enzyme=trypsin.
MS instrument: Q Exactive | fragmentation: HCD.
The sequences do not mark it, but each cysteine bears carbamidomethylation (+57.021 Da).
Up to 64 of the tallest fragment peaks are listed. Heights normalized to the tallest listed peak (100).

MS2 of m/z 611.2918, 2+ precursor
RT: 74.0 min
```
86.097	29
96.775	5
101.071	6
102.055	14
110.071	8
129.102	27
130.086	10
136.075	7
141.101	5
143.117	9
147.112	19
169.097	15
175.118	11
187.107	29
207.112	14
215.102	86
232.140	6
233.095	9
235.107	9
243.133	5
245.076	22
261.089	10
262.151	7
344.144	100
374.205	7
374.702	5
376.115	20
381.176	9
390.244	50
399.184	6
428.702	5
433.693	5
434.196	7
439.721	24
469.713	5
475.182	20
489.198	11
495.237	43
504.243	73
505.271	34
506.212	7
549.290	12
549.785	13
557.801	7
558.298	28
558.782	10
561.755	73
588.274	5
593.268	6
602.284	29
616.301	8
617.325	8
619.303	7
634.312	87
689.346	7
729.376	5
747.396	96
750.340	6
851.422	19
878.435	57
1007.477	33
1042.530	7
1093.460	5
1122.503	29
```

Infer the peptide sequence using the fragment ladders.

The precursor, m/z 611.2918 with charge state 2+, has neutral mass 1220.569 Da.

y series (read from the C-terminus; start 19.018, water plus a proton):
y1 147.112: +128.094 = K
y3 390.244: +243.132 = maybe D + K, or R + S; order not shown
y4 505.271: +115.027 = D
y5 634.312: +129.041 = E
y6 747.396: +113.084 = L/I
y7 878.435: +131.039 = M
y8 1007.477: +129.042 = E
y9 1122.503: +115.026 = D
Delta (MH+ - last y): 99.07 = V

From a start of one proton (1.007), the b ions read from the N-terminal end:
b2 215.102: +214.095 = maybe D + V; order not shown
b3 344.144: +129.042 = E
b4 475.182: +131.038 = M

Sequence with mass gaps: VDEMLED[gap 243.132]K. Read L as L or I.

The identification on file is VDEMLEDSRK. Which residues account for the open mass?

- SR: calculated 243.133, observed 243.132
Total: 1220.571 Da calculated, 1220.569 Da from the precursor.

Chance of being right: 99%
Identified fragments:
y(1)	147.112
y(3)	390.244
y(4)	505.271
y(5)	634.312
y(6)	747.396
y(6)++	374.205
y(7)	878.435
y(7)++	439.721
y(8)	1007.477
y(8)++	504.243
y(9)	1122.503
y(9)++	561.755
b(2)	215.102
b(3)	344.144
b(4)	475.182
y(1)-H2O	129.102
y(1)-NH3	130.086
y(5)-H2O	616.301
y(8)-H2O++	495.237
a(2)	187.107
p-H2O++	602.284
internal EM-CO	233.095
internal LE	243.133
internal DE	245.076
internal EM	261.089
internal DEM	376.115
internal DEML	489.198
imm. L/I	86.097
imm. E	102.055